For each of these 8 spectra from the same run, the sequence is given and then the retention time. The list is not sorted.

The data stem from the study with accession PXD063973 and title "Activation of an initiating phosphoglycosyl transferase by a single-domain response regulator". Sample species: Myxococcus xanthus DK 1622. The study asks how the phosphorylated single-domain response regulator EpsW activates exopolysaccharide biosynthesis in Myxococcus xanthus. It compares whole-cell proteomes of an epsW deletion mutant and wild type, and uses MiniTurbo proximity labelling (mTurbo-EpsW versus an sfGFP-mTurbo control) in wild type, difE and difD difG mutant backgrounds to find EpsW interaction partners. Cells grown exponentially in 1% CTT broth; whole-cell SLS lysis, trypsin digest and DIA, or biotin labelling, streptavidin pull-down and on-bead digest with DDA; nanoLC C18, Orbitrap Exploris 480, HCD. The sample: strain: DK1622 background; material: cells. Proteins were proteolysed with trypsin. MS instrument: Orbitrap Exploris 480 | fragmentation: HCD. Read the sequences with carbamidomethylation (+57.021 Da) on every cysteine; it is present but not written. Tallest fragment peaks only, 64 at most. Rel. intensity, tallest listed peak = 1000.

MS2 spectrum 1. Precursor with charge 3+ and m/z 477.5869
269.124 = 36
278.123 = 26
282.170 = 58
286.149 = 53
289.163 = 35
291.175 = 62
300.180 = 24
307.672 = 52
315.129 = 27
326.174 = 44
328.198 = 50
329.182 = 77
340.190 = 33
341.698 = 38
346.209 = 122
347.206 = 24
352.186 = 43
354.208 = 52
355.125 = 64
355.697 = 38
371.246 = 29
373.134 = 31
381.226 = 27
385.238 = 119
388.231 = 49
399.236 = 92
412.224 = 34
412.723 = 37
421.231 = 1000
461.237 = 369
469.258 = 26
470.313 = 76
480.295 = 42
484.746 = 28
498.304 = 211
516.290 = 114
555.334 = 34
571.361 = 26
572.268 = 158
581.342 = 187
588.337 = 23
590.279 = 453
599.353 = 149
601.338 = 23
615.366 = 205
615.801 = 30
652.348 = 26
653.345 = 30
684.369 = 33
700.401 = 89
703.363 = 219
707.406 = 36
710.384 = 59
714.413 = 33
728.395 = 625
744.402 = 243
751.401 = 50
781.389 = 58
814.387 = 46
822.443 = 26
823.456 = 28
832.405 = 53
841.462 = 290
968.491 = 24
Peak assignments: y3 +QAK (346.209), y4 +N[+0.9840] (461.237), y5 +E (590.279), y6 +L (703.363), y6^2+ (352.186), y7 +E (832.405), b2 +ER (286.149), b3 +L (399.236), b4 +V (498.304), b5 +T (599.353), b5^2+ (300.180), b6 +E (728.395), y3-H2O (328.198), y3-NH3 (329.182), y5-H2O (572.268), b2-NH3 (269.124), b3-H2O (381.226), b4-H2O (480.295), b5-H2O (581.342), b5-H2O^2+ (291.175), b6-H2O (710.384), b6-H2O^2+ (355.697), a4 (470.313), a5 (571.361), a6 (700.401), int. N[+0.9840]QA (315.129), int. EN[+0.9840]Q-H2O (355.125), int. EN[+0.9840]Q (373.134)
Candidate: ERLVTELEN[+0.9840]QAK
Confidence: 0.99
Eluted at 16.2 min

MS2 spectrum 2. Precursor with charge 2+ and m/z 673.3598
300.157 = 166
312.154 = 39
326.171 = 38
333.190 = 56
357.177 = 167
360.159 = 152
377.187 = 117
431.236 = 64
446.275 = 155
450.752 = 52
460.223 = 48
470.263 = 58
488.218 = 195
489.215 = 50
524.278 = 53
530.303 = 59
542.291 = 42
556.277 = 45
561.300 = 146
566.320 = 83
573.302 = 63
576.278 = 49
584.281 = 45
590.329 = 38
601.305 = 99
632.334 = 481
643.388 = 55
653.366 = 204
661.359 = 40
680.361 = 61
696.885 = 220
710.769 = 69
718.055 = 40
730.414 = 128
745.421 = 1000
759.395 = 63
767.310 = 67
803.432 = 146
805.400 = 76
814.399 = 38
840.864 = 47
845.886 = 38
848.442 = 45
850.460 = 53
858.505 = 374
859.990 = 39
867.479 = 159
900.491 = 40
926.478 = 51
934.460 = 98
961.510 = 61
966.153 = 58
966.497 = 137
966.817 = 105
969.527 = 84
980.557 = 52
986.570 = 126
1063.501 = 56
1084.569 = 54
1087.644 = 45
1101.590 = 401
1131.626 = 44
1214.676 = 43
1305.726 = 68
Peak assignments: y3 +SAR (333.190), y4 +L (446.275), y5 +D (561.300), y6 +A (632.334), y7 +I (745.421), y8 +I (858.505), y9 +Q (986.570), y10 +D (1101.590), y11 +L (1214.676), b3 +MLD (360.159), b4 +Q (488.218), b5 +I (601.305), y9-NH3 (969.527), y10-NH3 (1084.569), y10-H2O^2+ (542.291), b5-NH3 (584.281), a4 (460.223), int. IAD (300.157), int. LDQ (357.177), int. LDQI (470.263)
Candidate: MLDQIIADLSAR
Confidence: 0.99
Eluted at 35.0 min

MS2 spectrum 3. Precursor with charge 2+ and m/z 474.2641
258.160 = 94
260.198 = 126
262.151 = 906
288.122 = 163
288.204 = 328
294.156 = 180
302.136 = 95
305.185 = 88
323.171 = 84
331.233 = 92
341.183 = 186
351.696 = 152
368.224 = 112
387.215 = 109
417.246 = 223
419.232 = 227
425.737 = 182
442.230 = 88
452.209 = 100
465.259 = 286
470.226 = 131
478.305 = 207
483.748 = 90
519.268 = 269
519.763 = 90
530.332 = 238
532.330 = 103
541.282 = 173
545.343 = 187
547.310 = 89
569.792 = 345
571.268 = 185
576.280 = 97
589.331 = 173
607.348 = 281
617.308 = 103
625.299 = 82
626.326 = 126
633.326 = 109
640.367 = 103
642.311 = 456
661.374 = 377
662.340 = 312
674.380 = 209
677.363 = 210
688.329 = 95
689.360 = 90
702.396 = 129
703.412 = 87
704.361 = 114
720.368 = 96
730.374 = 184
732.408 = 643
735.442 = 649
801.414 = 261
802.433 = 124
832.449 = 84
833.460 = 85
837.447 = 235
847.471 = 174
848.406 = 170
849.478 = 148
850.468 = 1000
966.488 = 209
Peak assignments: y3 +LAK (331.233), y4 +F (478.305), y5 +E (607.348), y6 +K (735.442), y6^2+ (368.224), y7 +D (850.468), y7^2+ (425.737), b3 +PDK (341.183), b4 +E (470.226), b6 +FL (730.374), b7 +A (801.414), y5-H2O (589.331), b3-H2O (323.171), a4 (442.230), p-H2O^2+ (465.259)
Candidate: PDKEFLAK
Confidence: 0.99
Eluted at 20.7 min

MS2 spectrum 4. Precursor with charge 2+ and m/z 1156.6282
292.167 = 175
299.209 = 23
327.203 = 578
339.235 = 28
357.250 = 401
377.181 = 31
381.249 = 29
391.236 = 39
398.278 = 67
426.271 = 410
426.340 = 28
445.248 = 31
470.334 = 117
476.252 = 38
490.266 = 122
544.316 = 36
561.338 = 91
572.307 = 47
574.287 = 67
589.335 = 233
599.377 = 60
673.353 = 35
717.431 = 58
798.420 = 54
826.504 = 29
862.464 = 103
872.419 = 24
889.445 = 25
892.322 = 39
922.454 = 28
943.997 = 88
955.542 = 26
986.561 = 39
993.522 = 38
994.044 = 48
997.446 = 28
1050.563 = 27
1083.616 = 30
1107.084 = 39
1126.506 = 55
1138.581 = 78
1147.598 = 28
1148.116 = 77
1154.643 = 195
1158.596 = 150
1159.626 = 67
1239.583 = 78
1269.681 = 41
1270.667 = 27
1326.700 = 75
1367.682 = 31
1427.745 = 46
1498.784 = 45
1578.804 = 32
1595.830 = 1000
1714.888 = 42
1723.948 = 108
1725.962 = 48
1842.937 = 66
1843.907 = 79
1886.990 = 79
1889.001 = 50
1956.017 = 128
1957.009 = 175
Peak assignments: y3 +PLK (357.250), y4 +L (470.334), y5 +E (599.377), y7 +QV (826.504), y8 +E (955.542), y9 +Q (1083.616), y10 +A (1154.643), y11 +N[+0.9840] (1269.681), y12 +G (1326.700), y13 +T (1427.745), y14 +A (1498.784), y15 +P (1595.830), y15^2+ (798.420), y16 +K (1723.948), y16^2+ (862.464), y17 +Y (1886.990), y17^2+ (943.997), y18^2+ +V (993.522), y20^2+ +NI (1107.084), b3 +VNI (327.203), b4 +V (426.271), b5 +Y (589.335), b6 +K (717.431), b9 +PAT (986.561), b17 (1842.937), b18 +L (1956.017), y15-NH3 (1578.804), b5-NH3 (572.307), a3 (299.209), a4 (398.278), a5 (561.338), p-NH3^2+ (1148.116), int. YK (292.167), int. VYK (391.236), int. NIVY (490.266), b18 isotope (1957.009)
Candidate: VNIVYKPATGN[+0.9840]AQEQVELPLK
Confidence: 0.99
Eluted at 26.6 min

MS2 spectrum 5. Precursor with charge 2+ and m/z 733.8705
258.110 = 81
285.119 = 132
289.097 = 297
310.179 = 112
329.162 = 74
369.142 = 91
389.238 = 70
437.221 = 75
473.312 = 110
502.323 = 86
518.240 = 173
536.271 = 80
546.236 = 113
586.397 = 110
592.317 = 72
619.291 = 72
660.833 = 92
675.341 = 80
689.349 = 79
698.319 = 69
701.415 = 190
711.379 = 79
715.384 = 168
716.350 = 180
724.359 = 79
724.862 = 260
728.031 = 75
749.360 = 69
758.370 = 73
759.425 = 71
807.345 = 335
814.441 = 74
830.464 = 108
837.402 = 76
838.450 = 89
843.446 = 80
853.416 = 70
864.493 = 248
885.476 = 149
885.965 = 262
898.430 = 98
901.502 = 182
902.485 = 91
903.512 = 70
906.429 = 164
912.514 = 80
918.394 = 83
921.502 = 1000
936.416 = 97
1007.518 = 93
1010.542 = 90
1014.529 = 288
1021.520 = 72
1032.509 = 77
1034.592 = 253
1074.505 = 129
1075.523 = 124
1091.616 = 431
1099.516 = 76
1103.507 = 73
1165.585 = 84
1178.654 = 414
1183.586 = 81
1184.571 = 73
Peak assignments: y4 (473.312), y5 +L (586.397), y6 +D (701.415), y7 +Y (864.493), y8 +G (921.502), y9 +L (1034.592), y10 +G (1091.616), y11 +S (1178.654), b3 +AGC (289.097), b6 +SGL (546.236), y8-H2O (903.512), y12-H2O^2+ (660.833), y13-H2O^2+ (689.349), a6 (518.240), p-H2O^2+ (724.862)
Candidate: AGCSGLGYDLNLVK
Confidence: 0.99
Eluted at 27.4 min

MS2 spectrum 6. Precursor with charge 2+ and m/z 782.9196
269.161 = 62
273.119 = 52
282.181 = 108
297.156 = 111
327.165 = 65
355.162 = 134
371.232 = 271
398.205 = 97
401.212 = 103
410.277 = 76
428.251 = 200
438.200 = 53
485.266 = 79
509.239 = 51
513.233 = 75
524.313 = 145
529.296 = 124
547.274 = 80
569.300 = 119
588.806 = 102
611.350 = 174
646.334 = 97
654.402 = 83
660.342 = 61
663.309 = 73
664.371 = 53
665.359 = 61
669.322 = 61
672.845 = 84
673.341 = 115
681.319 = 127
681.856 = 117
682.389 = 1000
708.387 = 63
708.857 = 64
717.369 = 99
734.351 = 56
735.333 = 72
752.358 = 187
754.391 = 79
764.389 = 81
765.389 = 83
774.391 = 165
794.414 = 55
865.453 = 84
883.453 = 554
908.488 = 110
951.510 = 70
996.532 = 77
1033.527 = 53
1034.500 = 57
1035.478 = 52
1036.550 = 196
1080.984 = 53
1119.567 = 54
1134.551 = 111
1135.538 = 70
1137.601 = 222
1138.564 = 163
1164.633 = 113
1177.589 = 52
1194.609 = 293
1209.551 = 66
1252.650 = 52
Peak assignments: y4 (371.232), y5 +G (428.251), y6 +T (529.296), y9 +PEQ (883.453), y10 +L (996.532), y12 +PA (1164.633), b3 +ASN (273.119), b4 +K (401.212), b6 +PA (569.300), b7 +L (682.389), b9 +PE (908.488), b10 +Q (1036.550), b11 +T (1137.601), b12 +G (1194.609), b13^2+ +P (646.334), b14^2+ +A (681.856), b15^2+ +A (717.369), y9-H2O (865.453), b7-H2O (664.371), b7-NH3 (665.359), b11-H2O (1119.567), b12-NH3 (1177.589), b12-H2O^2+ (588.806), b14-H2O^2+ (672.845), b14-NH3^2+ (673.341), b15-NH3^2+ (708.857), int. PAL (282.181), int. GPAA (297.156), int. TGPA (327.165), int. PEQ (355.162), int. KPAL (410.277), int. PEQTG (513.233)
Candidate: ASNKPALPEQTGPAAL
Confidence: 0.99
Eluted at 21.9 min

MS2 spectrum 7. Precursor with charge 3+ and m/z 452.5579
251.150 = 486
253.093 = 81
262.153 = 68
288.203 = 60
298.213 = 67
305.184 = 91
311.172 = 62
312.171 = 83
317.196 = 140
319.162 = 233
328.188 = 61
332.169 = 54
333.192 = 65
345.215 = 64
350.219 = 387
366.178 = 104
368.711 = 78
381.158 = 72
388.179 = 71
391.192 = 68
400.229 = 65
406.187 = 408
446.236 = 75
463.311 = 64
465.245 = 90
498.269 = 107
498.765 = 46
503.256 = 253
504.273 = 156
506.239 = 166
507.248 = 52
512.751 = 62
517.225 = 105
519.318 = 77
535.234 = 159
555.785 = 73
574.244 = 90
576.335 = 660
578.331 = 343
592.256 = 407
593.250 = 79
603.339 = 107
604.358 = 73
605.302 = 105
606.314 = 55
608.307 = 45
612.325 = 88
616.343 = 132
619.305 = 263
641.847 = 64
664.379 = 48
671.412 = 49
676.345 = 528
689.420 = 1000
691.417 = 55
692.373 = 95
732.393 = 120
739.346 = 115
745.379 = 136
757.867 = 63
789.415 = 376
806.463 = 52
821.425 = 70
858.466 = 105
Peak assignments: y3 +N[+0.9840]GK (319.162), y4 +S (406.187), y5 +E (535.234), y6 +G (592.256), b2 +IH (251.150), b3 +V (350.219), b4 +I (463.311), b5 +D (578.331), b7 +WG (821.425), y4-H2O (388.179), y5-H2O (517.225), y6-H2O (574.244), y7-NH3^2+ (381.158), int. VID (328.188), int. HVID (465.245)
Candidate: IHVIDWGESN[+0.9840]GK
Confidence: 0.95
Eluted at 21.6 min

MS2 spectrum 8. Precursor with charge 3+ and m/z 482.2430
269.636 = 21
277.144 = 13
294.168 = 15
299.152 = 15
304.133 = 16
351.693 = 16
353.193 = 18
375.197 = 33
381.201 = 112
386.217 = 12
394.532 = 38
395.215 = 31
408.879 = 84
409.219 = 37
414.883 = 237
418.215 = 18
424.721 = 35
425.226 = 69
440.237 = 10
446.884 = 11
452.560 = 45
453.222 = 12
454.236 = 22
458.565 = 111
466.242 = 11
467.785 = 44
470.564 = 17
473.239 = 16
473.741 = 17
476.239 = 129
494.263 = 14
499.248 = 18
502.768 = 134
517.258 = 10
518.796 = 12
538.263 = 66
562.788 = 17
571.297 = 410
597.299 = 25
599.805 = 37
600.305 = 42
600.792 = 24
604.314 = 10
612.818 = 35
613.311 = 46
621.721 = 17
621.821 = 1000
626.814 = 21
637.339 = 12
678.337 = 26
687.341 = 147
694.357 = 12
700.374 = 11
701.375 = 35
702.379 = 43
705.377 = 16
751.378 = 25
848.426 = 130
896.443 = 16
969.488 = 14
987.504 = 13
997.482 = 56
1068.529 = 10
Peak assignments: y3 +EAR (375.197), y4 +Y (538.263), y4^2+ (269.636), y5 +V (637.339), y8 +PGG (848.426), y8^2+ (424.721), y9^2+ +R (502.768), y10^2+ +H (571.297), y10^3+ (381.201), y11^2+ +T (621.821), y11^3+ (414.883), y12^2+ +M (687.341), y12^3+ (458.565), b3 +AMT (304.133), b5 +HR (597.299), b5^2+ (299.152), b6 +P (694.357), b7 +G (751.378), b9^2+ +GV (454.236), y9-NH3 (987.504), y9-NH3^2+ (494.263), y10-NH3^2+ (562.788), y11-H2O^2+ (612.818), y11-NH3^2+ (613.311), y12-H2O^2+ (678.337), p-H2O^3+ (476.239), int. HR (294.168), int. THR (395.215)
Candidate: AMTHRPGGVYEAR
Confidence: 0.99
Eluted at 11.2 min